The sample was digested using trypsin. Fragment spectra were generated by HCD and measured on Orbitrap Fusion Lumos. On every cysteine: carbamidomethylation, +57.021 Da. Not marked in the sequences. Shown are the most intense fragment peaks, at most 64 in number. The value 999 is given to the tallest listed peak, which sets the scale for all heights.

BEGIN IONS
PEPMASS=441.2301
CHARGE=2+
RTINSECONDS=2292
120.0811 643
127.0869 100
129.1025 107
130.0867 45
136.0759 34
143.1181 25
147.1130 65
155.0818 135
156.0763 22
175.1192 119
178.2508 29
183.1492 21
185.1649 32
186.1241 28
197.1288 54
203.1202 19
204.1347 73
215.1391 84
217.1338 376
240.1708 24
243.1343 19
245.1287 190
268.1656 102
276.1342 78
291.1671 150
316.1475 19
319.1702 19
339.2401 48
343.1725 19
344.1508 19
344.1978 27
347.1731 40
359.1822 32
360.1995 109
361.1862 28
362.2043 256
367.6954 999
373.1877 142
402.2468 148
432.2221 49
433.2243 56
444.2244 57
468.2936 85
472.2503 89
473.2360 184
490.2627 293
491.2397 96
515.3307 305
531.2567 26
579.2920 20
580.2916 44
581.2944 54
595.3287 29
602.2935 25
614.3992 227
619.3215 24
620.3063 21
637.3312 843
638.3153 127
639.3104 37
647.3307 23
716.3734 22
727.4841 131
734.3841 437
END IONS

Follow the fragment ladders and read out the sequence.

Precursor neutral mass is 880.446 Da (m/z 441.2301, charge state 2+).

y ions: C-terminus first, starting mass water plus a proton (19.018):
y1 147.1130: +128.0952 = K
y2 204.1347: +57.0217 = G
y3 291.1671: +87.0324 = S
y4 362.2043: +71.0372 = A
y5 490.2627: +128.0584 = Q
y6 637.3312: +147.0685 = F
y7 734.3841: +97.0529 = P
Step from the last y ion to MH+: 147.07 = F

Peptide match FPFQASGK; calc. mass 880.444 Da.

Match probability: 99%
Assignments:
120.0811 immonium F
129.1025 y1-H2O
130.0867 y1-NH3
147.1130 y1
186.1241 y2-H2O
204.1347 y2
217.1338 a2
245.1287 b2
276.1342 internal FQ
291.1671 y3
319.1702 y6++
347.1731 internal FQA
359.1822 y7-NH3++
362.2043 y4
367.6954 y7++
373.1877 internal PFQ
432.2221 p-H2O++
444.2244 internal PFQA
472.2503 y5-H2O
473.2360 y5-NH3
490.2627 y5
531.2567 internal PFQAS
619.3215 y6-H2O
620.3063 y6-NH3
637.3312 y6
716.3734 y7-H2O
734.3841 y7